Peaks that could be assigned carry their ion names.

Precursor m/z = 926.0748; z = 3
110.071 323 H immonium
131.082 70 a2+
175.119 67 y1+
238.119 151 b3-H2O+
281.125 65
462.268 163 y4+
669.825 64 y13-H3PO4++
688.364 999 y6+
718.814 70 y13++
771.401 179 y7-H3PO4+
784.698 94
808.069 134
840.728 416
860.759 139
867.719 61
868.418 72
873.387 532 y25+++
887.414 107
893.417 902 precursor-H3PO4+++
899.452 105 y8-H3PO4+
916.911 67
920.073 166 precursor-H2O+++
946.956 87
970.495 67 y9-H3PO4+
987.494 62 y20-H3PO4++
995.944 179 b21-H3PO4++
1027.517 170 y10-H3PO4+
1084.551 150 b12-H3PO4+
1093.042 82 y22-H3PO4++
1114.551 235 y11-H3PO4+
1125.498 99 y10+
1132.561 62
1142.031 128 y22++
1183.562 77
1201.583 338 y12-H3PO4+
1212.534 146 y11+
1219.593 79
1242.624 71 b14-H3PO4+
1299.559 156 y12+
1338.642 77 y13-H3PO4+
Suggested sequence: SAPAS(ph)PNHAGVLSAHSSGAQT(ph)PESLSR
Confidence: medium, 65%
Other contenders: S(ph)APASPNHAGVLSAHSSGAQT(ph)PESLSR, very low, 25%
Positional isomers that this scan does not fully resolve.
Species: Homo sapiens

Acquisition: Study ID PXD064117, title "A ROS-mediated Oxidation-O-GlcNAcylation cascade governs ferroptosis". Sample origin: Homo sapiens. Sample conditions: material: immunoprecipitated FOXK2 protein; extract: FOXK2 immunoprecipitation, S-Trap digest. The digesting enzyme was trypsin. The instrument was Orbitrap Fusion Lumos, and the fragmentation method was HCD.